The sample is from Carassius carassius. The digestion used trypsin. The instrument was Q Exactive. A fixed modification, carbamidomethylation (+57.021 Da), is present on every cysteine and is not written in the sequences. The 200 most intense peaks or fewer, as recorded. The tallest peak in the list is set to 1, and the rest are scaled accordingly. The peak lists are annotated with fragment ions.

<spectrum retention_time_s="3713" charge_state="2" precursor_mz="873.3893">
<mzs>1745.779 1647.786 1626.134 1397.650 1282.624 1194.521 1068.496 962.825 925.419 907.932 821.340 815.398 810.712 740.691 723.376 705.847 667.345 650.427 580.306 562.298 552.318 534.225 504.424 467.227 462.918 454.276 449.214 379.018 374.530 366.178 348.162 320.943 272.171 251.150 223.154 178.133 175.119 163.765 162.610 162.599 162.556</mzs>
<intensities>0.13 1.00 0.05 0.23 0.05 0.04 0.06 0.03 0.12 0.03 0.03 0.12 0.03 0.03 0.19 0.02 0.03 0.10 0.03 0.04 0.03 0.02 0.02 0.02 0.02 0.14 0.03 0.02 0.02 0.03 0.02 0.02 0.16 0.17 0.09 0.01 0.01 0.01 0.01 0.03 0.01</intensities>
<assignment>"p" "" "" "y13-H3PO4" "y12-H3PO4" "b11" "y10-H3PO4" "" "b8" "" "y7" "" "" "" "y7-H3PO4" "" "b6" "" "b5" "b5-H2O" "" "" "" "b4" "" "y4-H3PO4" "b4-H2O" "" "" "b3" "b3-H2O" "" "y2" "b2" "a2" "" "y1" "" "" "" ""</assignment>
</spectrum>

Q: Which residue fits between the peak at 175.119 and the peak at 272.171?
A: The peaks are 97.052 apart, matching proline (P) with residue mass 97.053.

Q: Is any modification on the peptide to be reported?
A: Yes, it has phosphorylation on S13.

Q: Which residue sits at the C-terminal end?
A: That is arginine (R).

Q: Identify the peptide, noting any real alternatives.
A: HLDTLSEEPGDLS[Phospho]PR 99%